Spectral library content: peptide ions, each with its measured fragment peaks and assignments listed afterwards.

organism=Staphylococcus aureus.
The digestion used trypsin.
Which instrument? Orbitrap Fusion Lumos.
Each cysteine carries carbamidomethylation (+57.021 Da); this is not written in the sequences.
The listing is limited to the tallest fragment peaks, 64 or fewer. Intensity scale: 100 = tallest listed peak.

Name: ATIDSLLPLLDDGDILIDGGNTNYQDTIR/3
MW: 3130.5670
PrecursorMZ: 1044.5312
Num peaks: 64
120.080 3
175.118 6 y1
183.148 5 internal LP-CO
201.122 4 internal SL
211.143 9 internal LP
229.117 3 internal ID
268.165 5 b3-H2O
298.139 7 internal IDS-H2O
316.149 4 internal IDS
324.228 5 internal LLP
389.251 11 y3
429.235 4 internal IDSL
439.253 9 internal PLLD
452.211 4
470.225 9 b5-H2O
494.259 3
504.279 6 y4
512.278 3
516.192 6
554.281 6 internal PLLDD
555.303 6
565.297 10
573.322 4 a6
583.307 20 b6-H2O
601.317 8 b6
625.355 4
629.278 7
632.336 11 y5
680.327 3
696.395 7 b7-H2O
708.319 9
714.406 4 b7
726.330 35
742.362 5
795.397 16 y6
811.417 7
821.398 3
839.411 18
909.445 19 y7
952.499 9
993.486 3
1010.486 15 y8
1065.577 5
1124.544 7 y9
1125.533 6
1181.568 16 y10
1209.611 3 y22++
1221.558 6 y11-NH3
1238.574 66 y11
1335.589 4 y12-H2O
1336.582 9 y12-NH3
1337.546 4
1353.601 100 y12
1413.640 3
1420.703 3
1439.727 4 b14
1448.684 4 y13-H2O
1449.661 5 y13-NH3
1466.685 54 y13
1562.741 4 y14-NH3
1563.776 4
1579.766 36 y14
1692.833 3 y15
1864.869 3 y17
P(correct): 99%